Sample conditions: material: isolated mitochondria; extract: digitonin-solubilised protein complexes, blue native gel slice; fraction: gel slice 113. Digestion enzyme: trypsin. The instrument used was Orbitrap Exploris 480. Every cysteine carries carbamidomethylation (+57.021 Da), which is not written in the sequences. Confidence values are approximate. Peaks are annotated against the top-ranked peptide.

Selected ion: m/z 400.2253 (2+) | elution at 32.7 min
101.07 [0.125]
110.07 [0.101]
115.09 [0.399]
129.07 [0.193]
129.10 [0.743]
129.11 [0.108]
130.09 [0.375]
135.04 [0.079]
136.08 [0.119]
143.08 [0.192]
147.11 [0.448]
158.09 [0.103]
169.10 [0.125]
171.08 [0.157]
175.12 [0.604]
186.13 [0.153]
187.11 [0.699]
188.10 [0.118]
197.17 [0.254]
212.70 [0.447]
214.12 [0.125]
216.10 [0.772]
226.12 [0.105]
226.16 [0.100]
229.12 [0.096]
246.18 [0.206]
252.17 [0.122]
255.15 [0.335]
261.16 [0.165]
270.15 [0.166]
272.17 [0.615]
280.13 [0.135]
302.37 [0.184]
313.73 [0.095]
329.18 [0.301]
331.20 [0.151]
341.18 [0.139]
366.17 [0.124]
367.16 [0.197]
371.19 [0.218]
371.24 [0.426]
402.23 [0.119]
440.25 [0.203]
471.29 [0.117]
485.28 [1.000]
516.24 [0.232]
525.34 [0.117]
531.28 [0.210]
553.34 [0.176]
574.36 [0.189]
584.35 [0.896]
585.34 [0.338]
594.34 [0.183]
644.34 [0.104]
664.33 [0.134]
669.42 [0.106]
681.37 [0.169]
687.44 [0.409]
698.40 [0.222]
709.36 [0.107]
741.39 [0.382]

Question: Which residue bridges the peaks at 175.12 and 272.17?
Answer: Gap of 97.05 observed, consistent with residue mass 97.05 for proline (P).

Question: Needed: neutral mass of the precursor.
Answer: Computed: 798.436 Da. Method: (m/z − 1.00728) × 2.

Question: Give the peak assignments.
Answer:
129.11	imm R
158.09	y1-NH3
175.12	y1
188.10	a2
216.10	b2
255.15	y2-NH3
272.17	y2
371.24	y3
485.28	y4
584.35	y5
681.37	y6-NH3
698.40	y6

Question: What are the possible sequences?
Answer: TNVNVPR
Estimated confidence: confident